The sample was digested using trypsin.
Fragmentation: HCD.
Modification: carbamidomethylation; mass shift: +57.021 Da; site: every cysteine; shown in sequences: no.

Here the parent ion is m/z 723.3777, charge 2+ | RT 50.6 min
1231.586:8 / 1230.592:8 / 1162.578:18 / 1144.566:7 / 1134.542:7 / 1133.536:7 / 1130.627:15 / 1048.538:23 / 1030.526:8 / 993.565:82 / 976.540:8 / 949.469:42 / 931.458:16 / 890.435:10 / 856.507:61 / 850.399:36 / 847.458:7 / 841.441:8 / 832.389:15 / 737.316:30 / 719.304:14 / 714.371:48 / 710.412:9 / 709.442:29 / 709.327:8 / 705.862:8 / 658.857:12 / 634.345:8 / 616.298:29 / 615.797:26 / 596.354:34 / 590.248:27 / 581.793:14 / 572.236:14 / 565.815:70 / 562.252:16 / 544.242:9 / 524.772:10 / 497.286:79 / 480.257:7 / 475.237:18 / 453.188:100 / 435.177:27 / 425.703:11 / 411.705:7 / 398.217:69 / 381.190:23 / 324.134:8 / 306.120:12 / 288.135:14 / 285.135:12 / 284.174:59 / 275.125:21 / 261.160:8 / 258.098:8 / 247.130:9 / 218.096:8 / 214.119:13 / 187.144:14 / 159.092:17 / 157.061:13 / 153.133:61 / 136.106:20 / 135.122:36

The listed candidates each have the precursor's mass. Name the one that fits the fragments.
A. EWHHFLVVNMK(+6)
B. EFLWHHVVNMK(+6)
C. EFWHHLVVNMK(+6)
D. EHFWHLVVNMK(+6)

A, EWHHFLVVNMK(+6).

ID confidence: 0.99
Peaks accounted for: y(1)-H2O 135.122, y(1)-NH3 136.106, y(1) 153.133, imm W 159.092, internal-VN 214.119, internal-HH-CO 247.130, internal-FL 261.160, internal-HH 275.125, y(2) 284.174, internal-HF 285.135, a(2) 288.135, y(3)-NH3 381.190, y(3) 398.217, b(6)(2+) 425.703, b(3)-H2O 435.177, b(3) 453.188, b(7)(2+) 475.237, y(4)-NH3 480.257, y(4) 497.286, b(8)(2+) 524.772, a(4) 562.252, y(9)(2+) 565.815, b(4)-H2O 572.236, b(9)(2+) 581.793, b(4) 590.248, y(5) 596.354, y(10)(2+) 658.857, a(5) 709.327, y(6) 709.442, parent-H2O(2+) 714.371, b(5)-H2O 719.304, b(5) 737.316, b(6)-H2O 832.389, b(6) 850.399, y(7) 856.507, b(7)-H2O 931.458, b(7) 949.469, y(8)-NH3 976.540, y(8) 993.565, b(8)-H2O 1030.526, b(8) 1048.538, y(9) 1130.627, b(9)-H2O 1144.566, b(9) 1162.578